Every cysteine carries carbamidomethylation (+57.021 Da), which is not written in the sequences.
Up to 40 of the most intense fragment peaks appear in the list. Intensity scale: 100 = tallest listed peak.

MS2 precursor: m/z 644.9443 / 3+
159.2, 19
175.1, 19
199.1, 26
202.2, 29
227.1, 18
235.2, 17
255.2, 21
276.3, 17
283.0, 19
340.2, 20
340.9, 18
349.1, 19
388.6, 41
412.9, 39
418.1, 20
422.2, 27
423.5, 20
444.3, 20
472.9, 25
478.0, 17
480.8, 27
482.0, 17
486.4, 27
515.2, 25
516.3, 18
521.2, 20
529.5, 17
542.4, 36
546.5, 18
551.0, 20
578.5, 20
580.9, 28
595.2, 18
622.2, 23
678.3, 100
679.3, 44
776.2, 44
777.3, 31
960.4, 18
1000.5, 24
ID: NSNNS[Phospho]FLNSVPHS[Phospho]VTR (weak, 55%) / NSNNS[Phospho]FLNSVPHSVT[Phospho]R (very weak, 15%) / NS[Phospho]NNSFLNSVPHS[Phospho]VTR (very weak, 15%) / NSNNSFLNS[Phospho]VPHS[Phospho]VTR (very weak, 10%)
Same sequence; the site is what is uncertain.
Source protein: Serine/threonine-protein kinase SKY1 (SKY1, Q03656)
Residues: 441-456
Species: Saccharomyces cerevisiae
Precursor neutral mass: 1931.811 Da
Fragment matches under the best match: 175.1 y1, 202.2 b2, 276.3 y2, 388.6 y6 2+, 444.3 y4-H3PO4, 472.9 y8-H2O 2+, 480.8 b9-H3PO4 2+, 486.4 b8 2+, 542.4 y4, 546.5 y10-H3PO4 2+, 595.2 y10 2+, 678.3 y6-H3PO4, 776.2 y6, 960.4 b9-H3PO4

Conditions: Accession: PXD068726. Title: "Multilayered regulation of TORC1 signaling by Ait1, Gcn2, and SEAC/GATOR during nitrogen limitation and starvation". The origin of the sample is Saccharomyces cerevisiae. The study examines how the TORC1 regulators Ait1, Gcn2 and SEAC/GATOR tune TORC1 signalling in budding yeast as cells shift from glutamine to proline medium and then to complete nitrogen starvation. Phosphoproteomics, with total protein measured from the enrichment flow-through, is compared across mutant strains and nitrogen conditions. Cleavage enzyme: trypsin. MS instrument: Orbitrap Fusion Lumos. MS2 resolution: low (0.5 m/z tolerance).